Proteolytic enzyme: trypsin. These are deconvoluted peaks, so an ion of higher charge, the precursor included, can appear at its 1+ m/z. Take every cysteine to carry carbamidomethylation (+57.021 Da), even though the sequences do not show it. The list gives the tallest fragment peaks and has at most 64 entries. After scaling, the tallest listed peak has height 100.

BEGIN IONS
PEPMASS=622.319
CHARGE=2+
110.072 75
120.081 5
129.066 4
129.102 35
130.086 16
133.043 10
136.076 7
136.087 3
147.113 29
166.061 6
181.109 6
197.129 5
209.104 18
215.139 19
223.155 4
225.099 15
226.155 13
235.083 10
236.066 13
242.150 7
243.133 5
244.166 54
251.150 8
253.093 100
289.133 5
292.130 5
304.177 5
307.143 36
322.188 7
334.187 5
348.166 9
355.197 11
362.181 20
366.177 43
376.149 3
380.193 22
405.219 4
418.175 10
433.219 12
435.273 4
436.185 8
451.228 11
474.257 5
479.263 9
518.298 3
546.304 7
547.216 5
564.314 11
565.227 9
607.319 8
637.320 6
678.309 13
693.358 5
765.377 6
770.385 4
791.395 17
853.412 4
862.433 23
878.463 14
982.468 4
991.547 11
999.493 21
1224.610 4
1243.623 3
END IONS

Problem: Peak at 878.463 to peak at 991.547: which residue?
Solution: Subtraction gives 113.084, which matches the residue mass of leucine or isoleucine (L/I) (113.084).

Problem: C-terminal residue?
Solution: Lysine, K.

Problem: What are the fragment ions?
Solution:
ion	m/z
y1 +K	147.113
y2 +P	244.166
y4 +TE	474.257
y5 +Y	637.320
y6 +Q	765.377
y7 +L	878.463
y8 +L	991.547
b2 +DH	253.093
b3 +L	366.177
b4 +L	479.263
b5 +Q	607.319
b6 +Y	770.385
y1-H2O	129.102
y1-NH3	130.086
y2-H2O	226.155
y3-H2O	355.197
b2-H2O	235.083
b3-H2O	348.166
b8-H2O	982.468
a2	225.099
internal-HL-CO	223.155
internal-LQ	242.150
internal-HL	251.150
internal-QY	292.130
internal-LLQY	518.298
immonium H	110.072
immonium Y	136.076

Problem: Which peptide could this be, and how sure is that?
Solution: {"DHLLQYTEPK": "99%"}

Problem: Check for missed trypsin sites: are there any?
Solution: There are none.